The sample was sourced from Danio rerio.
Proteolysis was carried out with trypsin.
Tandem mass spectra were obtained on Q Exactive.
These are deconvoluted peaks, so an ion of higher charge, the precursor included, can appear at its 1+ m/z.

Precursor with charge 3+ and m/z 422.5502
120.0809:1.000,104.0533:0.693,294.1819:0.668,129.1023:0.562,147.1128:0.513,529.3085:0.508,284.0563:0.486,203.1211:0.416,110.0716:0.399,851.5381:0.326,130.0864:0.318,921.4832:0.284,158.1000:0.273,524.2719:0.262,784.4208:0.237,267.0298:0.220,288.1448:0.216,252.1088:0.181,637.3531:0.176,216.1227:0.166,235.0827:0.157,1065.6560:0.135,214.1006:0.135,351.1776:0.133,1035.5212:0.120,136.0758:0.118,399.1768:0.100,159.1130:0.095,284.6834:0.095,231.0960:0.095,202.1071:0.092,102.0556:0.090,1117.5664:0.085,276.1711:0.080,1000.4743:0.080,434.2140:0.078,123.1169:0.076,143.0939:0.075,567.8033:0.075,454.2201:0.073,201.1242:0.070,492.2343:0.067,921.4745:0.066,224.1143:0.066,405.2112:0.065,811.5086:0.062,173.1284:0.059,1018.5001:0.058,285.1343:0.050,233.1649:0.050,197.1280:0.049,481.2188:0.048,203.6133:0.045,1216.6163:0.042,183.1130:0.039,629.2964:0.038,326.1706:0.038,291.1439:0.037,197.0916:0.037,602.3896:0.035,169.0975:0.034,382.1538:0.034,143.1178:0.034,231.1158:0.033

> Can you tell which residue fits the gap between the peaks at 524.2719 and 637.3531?
With a residue mass of 113.0841, leucine or isoleucine (L/I) matches the gap of 113.0812.

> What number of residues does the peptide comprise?
It contains 10 residues.

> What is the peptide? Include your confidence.
MVNHFITEFK (0.99)

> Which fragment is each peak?
F immonium at 120.0809 | M immonium at 104.0533 | y2 at 294.1819 | y1-18 at 129.1023 | y1 at 147.1128 | a2 at 203.1211 | H immonium at 110.0716 | y1-17 at 130.0864 | y7 at 921.4832 | y4 at 524.2719 | y6 at 784.4208 | internal-NH at 252.1088 | y5 at 637.3531 | internal-VNH at 351.1776 | y8 at 1035.5212 | internal-NHF at 399.1768 | internal-TE at 231.0960 | E immonium at 102.0556 | y9-17 at 1117.5664 | y2-18 at 276.1711 | y9^2 at 567.8033 | internal-NH-28 at 224.1143 | y3-18 at 405.2112 | y8-17 at 1018.5001 | internal-HF at 285.1343 | b5 at 629.2964 | b2 at 231.1158